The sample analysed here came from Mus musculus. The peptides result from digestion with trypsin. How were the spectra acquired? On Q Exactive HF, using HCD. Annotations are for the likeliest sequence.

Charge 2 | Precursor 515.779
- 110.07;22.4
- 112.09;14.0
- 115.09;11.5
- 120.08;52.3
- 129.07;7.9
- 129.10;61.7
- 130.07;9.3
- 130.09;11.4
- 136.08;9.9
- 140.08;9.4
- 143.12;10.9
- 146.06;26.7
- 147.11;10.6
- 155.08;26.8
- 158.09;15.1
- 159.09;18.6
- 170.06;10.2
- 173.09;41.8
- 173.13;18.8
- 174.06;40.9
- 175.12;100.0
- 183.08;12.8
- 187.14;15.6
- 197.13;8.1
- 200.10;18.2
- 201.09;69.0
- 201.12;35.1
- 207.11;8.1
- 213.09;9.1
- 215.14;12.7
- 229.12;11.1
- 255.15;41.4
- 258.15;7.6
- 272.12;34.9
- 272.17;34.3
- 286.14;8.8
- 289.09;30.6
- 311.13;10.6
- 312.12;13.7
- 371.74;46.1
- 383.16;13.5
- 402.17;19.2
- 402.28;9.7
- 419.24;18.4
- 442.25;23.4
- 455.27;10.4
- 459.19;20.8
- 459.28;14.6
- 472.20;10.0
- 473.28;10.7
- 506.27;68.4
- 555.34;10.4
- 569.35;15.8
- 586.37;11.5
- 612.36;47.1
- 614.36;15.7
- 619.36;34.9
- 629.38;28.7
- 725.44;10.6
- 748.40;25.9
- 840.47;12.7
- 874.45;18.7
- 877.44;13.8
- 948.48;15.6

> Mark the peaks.
| m/z | ion |
|---|---|
| 175.12 | y1+ +R |
| 459.28 | y4+ +AGR |
| 629.38 | y6+ +GL |
| 371.74 | y7++ +L |
| 174.06 | b1+ +[Acetyl]-M |
| 289.09 | b2+ +D |
| 402.17 | b3+ +L |
| 459.19 | b4+ +G |
| 158.09 | y1-NH3+ |
| 442.25 | y4-NH3+ |
| 555.34 | y5-NH3+ |
| 612.36 | y6-NH3+ |
| 725.44 | y7-NH3+ |
| 840.47 | y8-NH3+ |
| 146.06 | a1+ |
| 286.14 | int. DLG |
| 112.09 | imm(R-NH3) |

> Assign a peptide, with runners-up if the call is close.
[Acetyl]-MDLGLAGRR
Confidence: high, 99%

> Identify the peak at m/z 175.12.
The peak at m/z 175.12 is y1+: the last residue (R), charge 1+.

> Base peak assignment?
The peak at m/z 175.12 is the ion y1+, which here means the last residue (R), charge 1+.